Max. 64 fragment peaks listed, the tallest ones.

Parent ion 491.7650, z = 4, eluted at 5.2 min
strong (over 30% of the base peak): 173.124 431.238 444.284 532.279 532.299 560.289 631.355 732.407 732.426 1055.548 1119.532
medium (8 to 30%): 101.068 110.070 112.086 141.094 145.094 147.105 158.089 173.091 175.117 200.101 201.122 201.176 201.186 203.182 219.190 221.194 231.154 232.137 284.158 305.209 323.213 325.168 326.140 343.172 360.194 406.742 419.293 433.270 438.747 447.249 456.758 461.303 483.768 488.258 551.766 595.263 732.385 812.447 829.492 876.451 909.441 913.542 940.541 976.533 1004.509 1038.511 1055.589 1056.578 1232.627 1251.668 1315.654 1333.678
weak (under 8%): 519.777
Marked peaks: 175.117: y1 +R; 232.137: y2 +G; 360.194: y3 +Q; 431.238: y4 +A; 532.279: y5 +T; 631.355: y6 +V; 732.407: y7 +T; 461.303: b1 +[+304.2054]-R; 231.154: b1++; 876.451: b5; 1004.509: b6 +Q; 1119.532: b7 +D; 560.289: b7++; 1232.627: b8 +I; 1333.678: b9 +T; 158.089: y1-NH3; 343.172: y3-NH3; 1055.548: b7-CH4SO; 551.766: b7-NH3++; 1315.654: b9-H2O; 173.091: int(TA); 200.101: int(AQ); 201.122: int(TV); 112.086: imm R-NH3; 305.209: whole tag
First choice: [+304.2054]-RPM[+15.9949]GNQDITVTAQGR (confidence 0.99)
Modified residues: an iTRAQ 8-plex tag on the N-terminus and oxidation on M3 | Elemental formula: C73[13C]7H138N27[15N]O27S | Error: +4.9 ppm | Share of listed intensity explained: 56% | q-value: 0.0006

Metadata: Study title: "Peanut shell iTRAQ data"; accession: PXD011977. The origin of the sample is Arachis hypogaea. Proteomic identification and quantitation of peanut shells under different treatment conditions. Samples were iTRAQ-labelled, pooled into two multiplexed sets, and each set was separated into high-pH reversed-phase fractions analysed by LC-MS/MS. Sample details: run type: fraction series; material: shell; extract: high-pH reversed-phase peptide fraction; itraq channels: mixed treatment conditions. Digestion enzyme: trypsin. The mass spectrometer used for acquisition was TripleTOF 5600.